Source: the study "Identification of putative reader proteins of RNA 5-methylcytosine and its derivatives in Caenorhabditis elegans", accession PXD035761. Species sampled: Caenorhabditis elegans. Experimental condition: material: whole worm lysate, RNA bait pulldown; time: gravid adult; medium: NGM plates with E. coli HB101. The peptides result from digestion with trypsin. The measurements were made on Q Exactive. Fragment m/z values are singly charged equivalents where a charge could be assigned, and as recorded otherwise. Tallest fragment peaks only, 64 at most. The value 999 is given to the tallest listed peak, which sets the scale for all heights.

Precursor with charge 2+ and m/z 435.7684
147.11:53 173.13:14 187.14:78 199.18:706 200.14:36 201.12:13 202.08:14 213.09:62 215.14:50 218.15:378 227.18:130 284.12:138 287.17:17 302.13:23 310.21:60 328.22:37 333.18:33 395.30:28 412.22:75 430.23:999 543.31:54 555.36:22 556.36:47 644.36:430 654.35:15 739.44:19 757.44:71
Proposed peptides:
* LITIPDAK | 99%
Formula: C40H71N9O12
Bonds covered: 7 of 7
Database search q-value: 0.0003
Protein: Saccharopine dehydrogenase (aass-1, U4PFH6)
Position in protein: 325-332
Labelled peaks:
147.11	y_1
218.15	y_2
333.18	y_3
430.23	y_4
543.31	y_5
644.36	y_6
757.44	y_7
227.18	b_2
328.22	b_3
200.14	y_2-H2O
201.12	y_2-NH3
412.22	y_4-H2O
739.44	y_7-H2O
310.21	b_3-H2O
199.18	a_2
187.14	int. IT-CO
213.09	int. PD
215.14	int. IT
284.12	int. PDA